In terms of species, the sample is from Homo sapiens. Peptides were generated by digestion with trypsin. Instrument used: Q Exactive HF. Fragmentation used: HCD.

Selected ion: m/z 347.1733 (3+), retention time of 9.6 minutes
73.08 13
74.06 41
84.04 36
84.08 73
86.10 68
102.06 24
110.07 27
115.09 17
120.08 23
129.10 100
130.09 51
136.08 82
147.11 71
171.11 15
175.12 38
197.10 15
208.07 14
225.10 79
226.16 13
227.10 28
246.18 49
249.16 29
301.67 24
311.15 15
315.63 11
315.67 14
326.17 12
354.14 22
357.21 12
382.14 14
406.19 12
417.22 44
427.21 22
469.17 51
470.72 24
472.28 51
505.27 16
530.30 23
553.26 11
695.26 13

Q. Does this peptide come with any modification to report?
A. No, none to report.

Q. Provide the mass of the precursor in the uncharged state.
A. (m/z − 1.00728) × 3 = 1038.498 Da.

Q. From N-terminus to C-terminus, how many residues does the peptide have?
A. 9 residues long.

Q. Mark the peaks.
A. 129.10 = y(1)-H2O; 84.08 = imm(K-NH3); 147.11 = y(1); 472.28 = y(4); 130.09 = y(1)-NH3; 469.17 = SHED internal; 246.18 = y(2); 74.06 = y(1)^2+; 84.04 = imm(E-H2O); 110.07 = imm(H); 470.72 = y(8)^2+; 102.06 = imm(E); 427.21 = y(7)^2+; 354.14 = SHE internal; 382.14 = HED internal; 326.17 = PEV internal; 357.21 = y(3)-H2O

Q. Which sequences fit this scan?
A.
1. VSHEDPEVK [99%]

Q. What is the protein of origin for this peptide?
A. Immunoglobulin gamma-1 heavy chain (P0DOX5), residues 268 to 276; number of other genes with the same peptide: 1.

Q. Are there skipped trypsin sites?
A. Count: 0.